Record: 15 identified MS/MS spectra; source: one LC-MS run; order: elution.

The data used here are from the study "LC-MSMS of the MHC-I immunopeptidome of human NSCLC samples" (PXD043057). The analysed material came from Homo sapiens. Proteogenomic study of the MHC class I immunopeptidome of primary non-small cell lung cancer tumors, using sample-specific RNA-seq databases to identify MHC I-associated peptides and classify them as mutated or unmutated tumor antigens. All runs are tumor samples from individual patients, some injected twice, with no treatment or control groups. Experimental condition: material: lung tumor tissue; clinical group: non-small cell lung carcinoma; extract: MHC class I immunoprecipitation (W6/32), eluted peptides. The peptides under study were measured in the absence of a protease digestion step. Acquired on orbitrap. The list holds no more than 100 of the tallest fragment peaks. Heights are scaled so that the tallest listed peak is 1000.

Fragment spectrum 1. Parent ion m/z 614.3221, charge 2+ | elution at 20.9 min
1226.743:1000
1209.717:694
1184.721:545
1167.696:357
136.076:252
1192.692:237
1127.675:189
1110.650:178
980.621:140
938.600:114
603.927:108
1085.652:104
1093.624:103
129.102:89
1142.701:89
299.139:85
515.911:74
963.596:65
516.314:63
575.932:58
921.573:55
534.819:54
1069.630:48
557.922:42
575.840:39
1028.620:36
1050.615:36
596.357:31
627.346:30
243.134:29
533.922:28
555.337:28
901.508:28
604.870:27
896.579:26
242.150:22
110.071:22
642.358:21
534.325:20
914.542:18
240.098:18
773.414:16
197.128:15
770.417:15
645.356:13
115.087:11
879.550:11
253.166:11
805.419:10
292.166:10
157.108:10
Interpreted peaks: 136.076 is immonium Y, 242.150 is y2-18, 243.134 is y2-17, 292.166 is b4^2+, 299.139 is a2, 773.414 is y6, 901.508 is y7
Best match: YYKKQQEQL
Confidence: good
Other possibilities: none
Looks chimeric with: RRIREIREV [z=2] - 516.314 is y4, 645.356 is y5, 914.542 is y7, 980.621 is b7

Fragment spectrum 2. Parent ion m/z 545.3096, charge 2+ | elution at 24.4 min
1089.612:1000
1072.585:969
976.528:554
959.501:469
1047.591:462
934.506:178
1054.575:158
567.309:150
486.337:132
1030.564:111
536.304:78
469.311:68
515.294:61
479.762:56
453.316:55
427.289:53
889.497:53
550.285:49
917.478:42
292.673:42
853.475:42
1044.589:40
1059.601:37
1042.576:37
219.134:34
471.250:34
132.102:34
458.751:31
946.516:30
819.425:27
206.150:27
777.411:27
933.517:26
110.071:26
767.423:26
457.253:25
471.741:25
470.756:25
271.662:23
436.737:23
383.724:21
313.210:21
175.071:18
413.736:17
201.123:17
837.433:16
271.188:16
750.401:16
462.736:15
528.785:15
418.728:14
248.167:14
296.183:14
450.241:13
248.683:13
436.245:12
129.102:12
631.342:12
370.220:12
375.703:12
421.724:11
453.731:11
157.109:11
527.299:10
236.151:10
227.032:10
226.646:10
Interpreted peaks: 132.102 is y1, 201.123 is y2-18, 219.134 is y2, 292.673 is b4^2+, 296.183 is b2-17, 313.210 is b2, 383.724 is b6-18^2+, 436.245 is b7^2+, 469.311 is b3, 470.756 is b8-18^2+, 471.250 is b8-17^2+, 479.762 is b8^2+, 536.304 is parent-18^2+, 567.309 is b4-17, 767.423 is b6-17, 777.411 is y7, 853.475 is b7-18, 933.517 is y8, 1089.612 is parent
Best match: RRRDISSSL
Confidence: good
Other possibilities: none

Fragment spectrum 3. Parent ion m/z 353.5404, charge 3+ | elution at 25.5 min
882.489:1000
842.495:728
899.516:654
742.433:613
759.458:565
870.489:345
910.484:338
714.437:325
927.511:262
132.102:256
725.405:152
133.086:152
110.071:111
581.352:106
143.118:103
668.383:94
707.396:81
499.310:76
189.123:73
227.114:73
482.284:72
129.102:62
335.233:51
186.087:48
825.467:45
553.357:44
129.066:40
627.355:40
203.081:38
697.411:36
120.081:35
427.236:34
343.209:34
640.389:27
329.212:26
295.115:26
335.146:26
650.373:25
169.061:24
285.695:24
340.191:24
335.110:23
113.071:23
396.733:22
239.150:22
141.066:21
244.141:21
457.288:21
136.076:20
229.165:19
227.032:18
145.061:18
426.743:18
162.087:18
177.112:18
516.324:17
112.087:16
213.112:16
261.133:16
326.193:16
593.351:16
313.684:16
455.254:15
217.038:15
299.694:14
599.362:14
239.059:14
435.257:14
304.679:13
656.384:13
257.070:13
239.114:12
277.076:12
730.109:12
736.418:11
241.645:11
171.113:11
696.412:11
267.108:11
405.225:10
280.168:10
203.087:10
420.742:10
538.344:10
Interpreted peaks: 112.087 is immonium R-17, 132.102 is y1, 171.113 is y2-18, 189.123 is y2, 227.114 is b2-17, 241.645 is b4-17^2+, 244.141 is b2, 299.694 is b5^2+, 343.209 is b3, 426.743 is b8-18^2+, 427.236 is b8-17^2+, 455.254 is b9-18^2+, 482.284 is b4-17, 499.310 is b4, 581.352 is b5-17, 668.383 is b6-17, 714.437 is a7, 725.405 is b7-17, 742.433 is b7, 842.495 is a8, 870.489 is b8, 899.516 is a9, 910.484 is b9-17, 927.511 is b9
Best match: SRVRVSGQGL
Confidence: firm
Other possibilities: none

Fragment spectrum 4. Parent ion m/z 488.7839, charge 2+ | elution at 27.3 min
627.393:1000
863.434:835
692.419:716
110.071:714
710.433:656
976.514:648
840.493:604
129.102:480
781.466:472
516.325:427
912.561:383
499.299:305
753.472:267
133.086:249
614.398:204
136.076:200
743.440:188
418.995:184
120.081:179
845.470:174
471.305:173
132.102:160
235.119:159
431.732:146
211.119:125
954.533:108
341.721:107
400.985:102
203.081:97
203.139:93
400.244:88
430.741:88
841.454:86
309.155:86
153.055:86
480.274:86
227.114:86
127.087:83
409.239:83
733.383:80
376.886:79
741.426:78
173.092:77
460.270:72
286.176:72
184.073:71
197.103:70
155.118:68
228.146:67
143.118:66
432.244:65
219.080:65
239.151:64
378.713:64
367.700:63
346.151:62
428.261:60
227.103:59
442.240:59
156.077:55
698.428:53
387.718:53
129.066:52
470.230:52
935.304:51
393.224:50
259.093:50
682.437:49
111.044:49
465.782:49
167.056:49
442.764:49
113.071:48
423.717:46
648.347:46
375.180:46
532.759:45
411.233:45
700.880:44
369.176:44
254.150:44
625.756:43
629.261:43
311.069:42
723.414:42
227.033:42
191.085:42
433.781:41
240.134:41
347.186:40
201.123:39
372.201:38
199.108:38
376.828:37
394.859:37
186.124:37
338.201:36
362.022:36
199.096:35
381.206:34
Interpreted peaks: 132.102 is y1, 203.139 is y2, 211.119 is b2-17, 228.146 is b2, 286.176 is y3-64, 378.713 is b7-18^2+, 387.718 is b7^2+, 411.233 is b4-17, 428.261 is b4, 471.305 is a5, 480.274 is parent-17^2+, 499.299 is b5, 627.393 is b6, 710.433 is b7-64, 781.466 is b8-64, 845.470 is b8
Best match: ARLSAKM[Oxidation]AL
Confidence: firm
Other possibilities: none

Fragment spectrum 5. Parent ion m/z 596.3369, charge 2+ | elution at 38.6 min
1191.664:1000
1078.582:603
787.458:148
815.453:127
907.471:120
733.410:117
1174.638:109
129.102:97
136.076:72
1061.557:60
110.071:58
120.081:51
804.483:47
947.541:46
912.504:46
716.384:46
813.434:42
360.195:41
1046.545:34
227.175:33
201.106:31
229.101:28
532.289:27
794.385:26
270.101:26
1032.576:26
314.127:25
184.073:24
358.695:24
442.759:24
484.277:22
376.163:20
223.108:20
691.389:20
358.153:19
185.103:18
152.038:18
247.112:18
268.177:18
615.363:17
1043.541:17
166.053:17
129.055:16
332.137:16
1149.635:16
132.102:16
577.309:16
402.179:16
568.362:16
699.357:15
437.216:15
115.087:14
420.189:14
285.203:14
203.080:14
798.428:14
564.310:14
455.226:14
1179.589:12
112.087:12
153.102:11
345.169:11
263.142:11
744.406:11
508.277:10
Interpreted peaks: 112.087 is immonium R-17, 132.102 is y1, 136.076 is immonium Y, 263.142 is y2, 268.177 is b2-17, 285.203 is b2, 358.695 is b5-17^2+, 360.195 is y3, 532.289 is y8^2+, 577.309 is b4, 615.363 is y5, 716.384 is b5-17, 733.410 is b5, 744.406 is y6, 815.453 is b6-17, 907.471 is y7, 912.504 is b7-17, 1043.541 is b8-17, 1046.545 is y8-17, 1191.664 is parent
Best match: KRYERVPMI
Confidence: firm
Other possibilities: none

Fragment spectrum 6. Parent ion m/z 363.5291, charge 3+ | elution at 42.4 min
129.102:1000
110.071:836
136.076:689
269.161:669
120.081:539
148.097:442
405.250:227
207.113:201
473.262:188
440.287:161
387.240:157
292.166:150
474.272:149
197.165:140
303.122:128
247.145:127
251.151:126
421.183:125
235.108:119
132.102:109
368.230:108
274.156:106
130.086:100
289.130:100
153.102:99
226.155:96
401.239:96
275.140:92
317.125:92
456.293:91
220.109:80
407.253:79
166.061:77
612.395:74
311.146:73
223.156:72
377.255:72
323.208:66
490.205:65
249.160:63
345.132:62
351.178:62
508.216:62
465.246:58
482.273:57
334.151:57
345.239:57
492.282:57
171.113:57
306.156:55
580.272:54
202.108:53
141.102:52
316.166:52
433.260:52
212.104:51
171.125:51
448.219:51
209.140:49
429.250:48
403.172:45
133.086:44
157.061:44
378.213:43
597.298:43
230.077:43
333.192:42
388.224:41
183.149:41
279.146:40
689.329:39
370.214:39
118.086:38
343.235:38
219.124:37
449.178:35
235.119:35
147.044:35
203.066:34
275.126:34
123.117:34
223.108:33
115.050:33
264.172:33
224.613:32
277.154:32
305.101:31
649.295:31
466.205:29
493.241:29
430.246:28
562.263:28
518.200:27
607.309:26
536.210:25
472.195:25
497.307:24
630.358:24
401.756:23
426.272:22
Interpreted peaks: 110.071 is immonium H, 132.102 is y1, 136.076 is immonium Y, 251.151 is y2-18, 264.172 is a2, 269.161 is y2, 274.156 is b2-18, 275.140 is b2-17, 292.166 is b2, 351.178 is int. NVH, 368.230 is y3, 377.255 is a3, 387.240 is b3-18, 388.224 is b3-17, 405.250 is b3, 465.246 is y4-17, 466.205 is int. DNVH, 474.272 is b4-18, 482.273 is y4, 492.282 is b4, 580.272 is y5-17, 597.298 is y5, 607.309 is b5
Best match: KYLSDNVHL
Confidence: firm
Other possibilities: none

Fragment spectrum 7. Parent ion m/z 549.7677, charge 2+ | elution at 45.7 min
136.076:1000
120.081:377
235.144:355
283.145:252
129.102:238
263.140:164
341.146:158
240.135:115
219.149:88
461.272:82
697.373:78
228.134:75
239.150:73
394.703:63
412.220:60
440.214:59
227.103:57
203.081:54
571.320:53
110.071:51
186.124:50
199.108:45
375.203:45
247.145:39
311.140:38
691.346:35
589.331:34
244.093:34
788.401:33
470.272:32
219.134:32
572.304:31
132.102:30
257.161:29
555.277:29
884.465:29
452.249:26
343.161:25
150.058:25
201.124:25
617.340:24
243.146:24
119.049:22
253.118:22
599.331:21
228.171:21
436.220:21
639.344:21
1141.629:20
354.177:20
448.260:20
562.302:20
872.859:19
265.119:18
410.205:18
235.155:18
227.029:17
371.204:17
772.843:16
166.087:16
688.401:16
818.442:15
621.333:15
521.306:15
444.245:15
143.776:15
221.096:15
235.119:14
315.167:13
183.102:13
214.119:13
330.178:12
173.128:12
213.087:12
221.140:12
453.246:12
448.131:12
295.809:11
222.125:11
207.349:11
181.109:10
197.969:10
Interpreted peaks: 120.081 is immonium F, 136.076 is immonium Y, 150.058 is y1, 221.096 is y2, 283.145 is a2, 311.140 is b2, 341.146 is int. PEN, 343.161 is int. ENV, 394.703 is y7^2+, 440.214 is int. PENV, 448.260 is y4, 562.302 is y5, 639.344 is int. PENVKA, 691.346 is y6, 788.401 is y7
Best match: YFPENVKAM
Confidence: firm
Other possibilities: none

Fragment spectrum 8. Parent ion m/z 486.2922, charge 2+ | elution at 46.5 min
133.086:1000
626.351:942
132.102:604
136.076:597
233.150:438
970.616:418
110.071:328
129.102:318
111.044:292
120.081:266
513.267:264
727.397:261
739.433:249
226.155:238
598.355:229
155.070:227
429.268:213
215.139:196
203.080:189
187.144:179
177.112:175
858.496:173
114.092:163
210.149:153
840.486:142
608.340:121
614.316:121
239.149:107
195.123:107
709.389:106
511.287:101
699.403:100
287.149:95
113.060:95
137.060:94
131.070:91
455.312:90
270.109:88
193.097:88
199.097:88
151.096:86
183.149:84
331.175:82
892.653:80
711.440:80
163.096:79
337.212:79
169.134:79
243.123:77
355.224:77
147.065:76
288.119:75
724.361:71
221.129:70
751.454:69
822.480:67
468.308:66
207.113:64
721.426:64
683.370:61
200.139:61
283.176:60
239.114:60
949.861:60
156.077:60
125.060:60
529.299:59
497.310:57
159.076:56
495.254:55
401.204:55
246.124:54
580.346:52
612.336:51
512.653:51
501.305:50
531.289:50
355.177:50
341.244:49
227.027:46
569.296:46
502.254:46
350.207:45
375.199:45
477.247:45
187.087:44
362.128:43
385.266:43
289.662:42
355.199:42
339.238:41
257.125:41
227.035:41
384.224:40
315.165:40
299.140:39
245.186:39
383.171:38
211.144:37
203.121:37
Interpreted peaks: 114.092 is y1-18, 132.102 is y1, 183.149 is a2, 211.144 is b2, 215.139 is y2-18, 233.150 is y2, 270.109 is int. GTE-18, 283.176 is int. PKG, 288.119 is int. GTE, 339.238 is b3, 384.224 is int. PKGT, 401.204 is int. GTEI, 497.310 is b5, 513.267 is int. PKGTE, 598.355 is a6, 608.340 is b6-18, 626.351 is b6, 711.440 is a7, 721.426 is b7-18, 739.433 is b7, 822.480 is b8-18, 840.486 is b8, 858.496 is y8
Best match: IPKGTEITI
Confidence: good
Other possibilities: LAAQLEITL - speculative
More than one sequence is compatible with the scan.

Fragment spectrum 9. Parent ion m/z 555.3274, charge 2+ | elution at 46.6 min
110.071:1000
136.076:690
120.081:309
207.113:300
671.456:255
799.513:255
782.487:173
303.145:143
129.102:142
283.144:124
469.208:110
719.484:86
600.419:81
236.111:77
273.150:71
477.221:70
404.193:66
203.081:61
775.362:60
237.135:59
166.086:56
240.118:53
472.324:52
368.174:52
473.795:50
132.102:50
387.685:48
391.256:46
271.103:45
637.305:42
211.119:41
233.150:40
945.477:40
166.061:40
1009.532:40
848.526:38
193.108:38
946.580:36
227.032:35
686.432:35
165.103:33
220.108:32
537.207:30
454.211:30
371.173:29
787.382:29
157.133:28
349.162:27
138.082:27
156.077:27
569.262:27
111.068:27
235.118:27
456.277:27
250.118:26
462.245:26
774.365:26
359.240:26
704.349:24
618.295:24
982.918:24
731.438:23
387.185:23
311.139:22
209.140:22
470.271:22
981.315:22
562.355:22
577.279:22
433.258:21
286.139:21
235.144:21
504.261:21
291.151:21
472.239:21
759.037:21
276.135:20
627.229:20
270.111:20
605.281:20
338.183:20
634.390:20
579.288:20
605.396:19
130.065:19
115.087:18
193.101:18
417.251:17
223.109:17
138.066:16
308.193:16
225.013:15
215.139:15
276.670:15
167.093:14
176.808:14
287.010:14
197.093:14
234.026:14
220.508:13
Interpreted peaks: 120.081 is immonium F, 132.102 is y1, 136.076 is immonium Y, 283.144 is a2, 311.139 is b2, 359.240 is y3, 472.324 is y4, 473.795 is y8^2+, 600.419 is y5, 671.456 is y6, 782.487 is y7-17, 799.513 is y7, 946.580 is y8
Best match: YFQAKIRAL
Confidence: firm
Other possibilities: none

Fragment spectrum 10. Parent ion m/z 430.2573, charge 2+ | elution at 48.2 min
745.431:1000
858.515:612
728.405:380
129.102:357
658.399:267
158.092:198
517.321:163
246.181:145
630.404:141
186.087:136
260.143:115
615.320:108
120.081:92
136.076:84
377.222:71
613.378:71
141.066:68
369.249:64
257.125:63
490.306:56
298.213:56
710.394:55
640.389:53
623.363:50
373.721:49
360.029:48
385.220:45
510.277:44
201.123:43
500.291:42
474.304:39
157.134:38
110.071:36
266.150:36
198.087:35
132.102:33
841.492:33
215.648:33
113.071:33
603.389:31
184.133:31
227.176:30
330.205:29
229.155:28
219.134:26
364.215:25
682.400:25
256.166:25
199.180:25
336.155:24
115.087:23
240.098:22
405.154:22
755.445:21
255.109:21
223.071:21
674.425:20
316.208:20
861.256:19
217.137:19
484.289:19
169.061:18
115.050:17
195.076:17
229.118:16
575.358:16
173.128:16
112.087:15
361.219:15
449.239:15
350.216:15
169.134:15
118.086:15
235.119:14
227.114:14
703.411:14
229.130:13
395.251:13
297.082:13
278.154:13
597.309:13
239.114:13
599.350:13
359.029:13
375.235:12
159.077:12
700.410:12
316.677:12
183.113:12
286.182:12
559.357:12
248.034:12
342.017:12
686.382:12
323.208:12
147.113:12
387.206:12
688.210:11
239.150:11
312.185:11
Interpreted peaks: 118.086 is y1, 158.092 is a2, 169.061 is b2-17, 186.087 is b2, 229.130 is a3, 229.155 is y2-17, 239.114 is b3-18, 240.098 is b3-17, 246.181 is y2, 257.125 is b3, 377.222 is y3, 490.306 is y4, 597.309 is b6-17, 603.389 is y5, 674.425 is y6
Best match: NAAIIMKV
Confidence: good
Other possibilities: none

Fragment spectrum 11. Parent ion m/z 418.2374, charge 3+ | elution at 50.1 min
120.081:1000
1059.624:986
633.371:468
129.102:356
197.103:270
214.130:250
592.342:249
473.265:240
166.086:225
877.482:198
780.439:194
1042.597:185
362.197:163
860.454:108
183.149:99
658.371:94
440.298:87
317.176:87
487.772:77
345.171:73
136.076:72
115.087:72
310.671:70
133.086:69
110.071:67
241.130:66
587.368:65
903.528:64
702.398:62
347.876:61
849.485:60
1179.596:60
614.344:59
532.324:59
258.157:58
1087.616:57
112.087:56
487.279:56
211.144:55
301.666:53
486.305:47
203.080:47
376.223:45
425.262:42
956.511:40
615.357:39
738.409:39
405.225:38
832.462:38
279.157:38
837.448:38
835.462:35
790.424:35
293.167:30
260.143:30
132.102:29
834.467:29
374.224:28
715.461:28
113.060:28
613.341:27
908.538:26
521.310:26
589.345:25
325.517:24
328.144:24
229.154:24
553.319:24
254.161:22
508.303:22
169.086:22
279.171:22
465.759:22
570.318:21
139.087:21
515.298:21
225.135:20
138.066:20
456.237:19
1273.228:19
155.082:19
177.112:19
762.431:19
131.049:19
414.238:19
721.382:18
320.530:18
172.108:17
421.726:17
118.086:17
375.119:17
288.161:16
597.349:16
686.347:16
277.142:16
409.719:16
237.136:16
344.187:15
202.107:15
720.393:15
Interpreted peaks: 112.087 is immonium R-17, 120.081 is immonium F, 166.086 is y1, 183.149 is int. PL-28, 197.103 is b2-17, 211.144 is int. PL, 214.130 is b2, 237.136 is b4^2+, 254.161 is int. RP, 258.157 is int. TR, 260.143 is int. MK, 279.171 is y2, 301.666 is b5-18^2+, 310.671 is b5^2+, 317.176 is a3, 328.144 is b3-17, 345.171 is b3, 376.223 is y3, 405.225 is int. FTR, 456.237 is b4-17, 473.265 is b4, 487.772 is b8^2+, 515.298 is y4-17, 532.324 is y4, 615.357 is y5-18, 633.371 is y5, 721.382 is b6, 762.431 is y6-18, 780.439 is y6, 849.485 is a7, 860.454 is b7-17, 877.482 is b7, 908.538 is y7, 1059.624 is a9, 1087.616 is b9
Best match: GRMKFTRPLF
Confidence: firm
Other possibilities: none

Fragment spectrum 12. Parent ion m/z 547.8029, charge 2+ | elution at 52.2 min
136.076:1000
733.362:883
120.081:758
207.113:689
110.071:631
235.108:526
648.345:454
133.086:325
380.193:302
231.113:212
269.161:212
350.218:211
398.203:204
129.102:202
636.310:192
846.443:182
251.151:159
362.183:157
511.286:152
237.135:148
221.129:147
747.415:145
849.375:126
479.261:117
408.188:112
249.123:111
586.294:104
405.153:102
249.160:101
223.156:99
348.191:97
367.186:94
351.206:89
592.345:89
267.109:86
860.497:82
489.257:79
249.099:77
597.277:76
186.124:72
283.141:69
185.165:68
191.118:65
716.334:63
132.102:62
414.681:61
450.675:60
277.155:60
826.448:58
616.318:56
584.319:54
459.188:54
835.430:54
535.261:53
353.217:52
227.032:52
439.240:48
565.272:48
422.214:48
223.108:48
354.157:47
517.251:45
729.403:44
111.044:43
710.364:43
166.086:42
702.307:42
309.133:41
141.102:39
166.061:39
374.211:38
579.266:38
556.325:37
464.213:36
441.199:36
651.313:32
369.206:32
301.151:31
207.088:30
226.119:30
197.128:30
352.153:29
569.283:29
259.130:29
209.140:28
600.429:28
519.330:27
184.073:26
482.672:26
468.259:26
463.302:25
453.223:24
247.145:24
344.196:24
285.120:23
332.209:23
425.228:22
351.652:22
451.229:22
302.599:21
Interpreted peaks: 110.071 is immonium H, 132.102 is y1, 136.076 is immonium Y, 207.113 is a2, 235.108 is b2, 247.145 is y4-18^2+, 251.151 is y2-18, 269.161 is y2, 348.191 is b3, 350.218 is int. LVH, 374.211 is y6^2+, 380.193 is y3-18, 398.203 is y3, 463.302 is int. LVHI, 479.261 is int. VHIE, 511.286 is y4, 517.251 is int. HIEH, 556.325 is a5, 584.319 is b5, 648.345 is y5, 729.403 is y6-18, 747.415 is y6, 826.448 is b7, 860.497 is y7
Best match: AYLVHIEHL
Confidence: firm
Other possibilities: none

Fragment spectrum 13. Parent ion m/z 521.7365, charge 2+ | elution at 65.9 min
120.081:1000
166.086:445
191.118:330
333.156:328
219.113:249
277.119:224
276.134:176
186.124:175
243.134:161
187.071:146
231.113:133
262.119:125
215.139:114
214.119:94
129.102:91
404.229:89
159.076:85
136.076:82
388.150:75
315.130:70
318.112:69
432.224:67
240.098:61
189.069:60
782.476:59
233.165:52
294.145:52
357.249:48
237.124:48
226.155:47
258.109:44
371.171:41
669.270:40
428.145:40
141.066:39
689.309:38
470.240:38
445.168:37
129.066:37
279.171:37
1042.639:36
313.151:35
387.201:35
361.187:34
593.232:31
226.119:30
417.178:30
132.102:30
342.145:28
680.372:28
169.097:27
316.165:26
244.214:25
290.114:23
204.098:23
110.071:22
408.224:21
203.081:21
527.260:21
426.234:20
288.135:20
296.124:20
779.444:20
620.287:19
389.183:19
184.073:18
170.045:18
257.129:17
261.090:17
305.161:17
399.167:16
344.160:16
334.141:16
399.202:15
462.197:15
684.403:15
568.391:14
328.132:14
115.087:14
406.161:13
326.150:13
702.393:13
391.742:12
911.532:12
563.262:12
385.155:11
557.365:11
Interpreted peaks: 120.081 is immonium F, 159.076 is int. GE-28, 166.086 is y1, 186.124 is int. NV-28, 187.071 is int. GE, 189.069 is int. MG, 191.118 is a2, 214.119 is int. NV, 219.113 is b2, 240.098 is int. EQ-18, 258.109 is int. EQ, 262.119 is int. FN, 276.134 is y2-18, 277.119 is y2-17, 294.145 is y2, 305.161 is a3, 315.130 is int. GEQ, 318.112 is int. MGE, 333.156 is b3, 361.187 is int. FNV, 404.229 is a4, 406.161 is y3-17, 417.178 is int. VMGE, 432.224 is b4, 462.197 is y4-18, 563.262 is b5, 620.287 is b6
Best match: AFNVMGEQF
Confidence: firm
Other possibilities: none

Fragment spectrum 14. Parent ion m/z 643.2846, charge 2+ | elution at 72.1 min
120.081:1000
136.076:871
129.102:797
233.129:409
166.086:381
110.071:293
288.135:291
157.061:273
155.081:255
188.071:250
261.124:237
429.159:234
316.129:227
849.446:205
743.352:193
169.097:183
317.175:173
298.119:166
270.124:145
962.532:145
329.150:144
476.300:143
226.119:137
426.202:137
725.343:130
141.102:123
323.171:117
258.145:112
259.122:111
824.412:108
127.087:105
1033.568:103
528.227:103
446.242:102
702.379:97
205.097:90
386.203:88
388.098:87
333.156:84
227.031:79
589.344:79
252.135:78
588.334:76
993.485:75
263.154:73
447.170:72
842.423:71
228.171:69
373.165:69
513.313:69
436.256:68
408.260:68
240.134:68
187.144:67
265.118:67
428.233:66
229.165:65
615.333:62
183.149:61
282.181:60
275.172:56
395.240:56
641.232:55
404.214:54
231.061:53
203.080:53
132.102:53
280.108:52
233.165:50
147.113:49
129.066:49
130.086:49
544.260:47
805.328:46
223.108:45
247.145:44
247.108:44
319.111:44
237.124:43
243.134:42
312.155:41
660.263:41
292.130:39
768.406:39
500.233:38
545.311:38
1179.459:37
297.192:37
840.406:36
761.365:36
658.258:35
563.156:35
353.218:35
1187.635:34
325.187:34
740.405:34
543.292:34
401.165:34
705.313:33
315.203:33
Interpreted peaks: 110.071 is immonium H, 120.081 is immonium F, 136.076 is immonium Y, 205.097 is y1, 292.130 is b2, 641.232 is b5-17, 658.258 is b5, 805.328 is b6
Best match: QYHNDFIYW
Confidence: good
Other possibilities: none

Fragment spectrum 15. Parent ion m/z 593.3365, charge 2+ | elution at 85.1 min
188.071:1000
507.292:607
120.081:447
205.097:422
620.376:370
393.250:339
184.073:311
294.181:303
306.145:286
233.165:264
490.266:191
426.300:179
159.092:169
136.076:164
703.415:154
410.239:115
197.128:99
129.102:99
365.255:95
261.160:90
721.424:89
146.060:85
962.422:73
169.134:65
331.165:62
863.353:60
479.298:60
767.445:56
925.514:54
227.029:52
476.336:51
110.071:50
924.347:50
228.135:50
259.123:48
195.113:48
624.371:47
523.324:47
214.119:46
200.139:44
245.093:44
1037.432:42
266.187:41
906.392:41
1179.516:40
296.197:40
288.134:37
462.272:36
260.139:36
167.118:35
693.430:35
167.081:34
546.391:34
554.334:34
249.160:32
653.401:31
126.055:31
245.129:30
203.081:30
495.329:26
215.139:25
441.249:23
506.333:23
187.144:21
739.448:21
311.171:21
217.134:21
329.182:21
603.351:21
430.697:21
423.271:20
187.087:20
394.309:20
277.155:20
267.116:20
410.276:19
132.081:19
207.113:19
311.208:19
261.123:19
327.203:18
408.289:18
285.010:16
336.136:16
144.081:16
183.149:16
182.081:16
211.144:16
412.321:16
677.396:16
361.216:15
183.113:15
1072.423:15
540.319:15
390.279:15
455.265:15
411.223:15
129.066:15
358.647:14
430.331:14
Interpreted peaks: 120.081 is immonium F, 159.092 is immonium W, 187.087 is y1-18, 205.097 is y1, 233.165 is a2, 261.160 is b2, 288.134 is y2-18, 294.181 is int. PPV, 296.197 is int. PVV, 306.145 is y2, 311.171 is int. NIT-18, 327.203 is int. VNI, 329.182 is int. NIT, 393.250 is int. PPVV, 410.239 is int. PVVN, 441.249 is int. FPPV, 455.265 is b4, 507.292 is int. PPVVN, 523.324 is int. PVVNI, 554.334 is b5, 620.376 is int. PPVVNI, 624.371 is int. PVVNIT, 653.401 is b6, 739.448 is a7, 767.445 is b7, 925.514 is y8
Best match: IFPPVVNITW
Confidence: firm
Other possibilities: none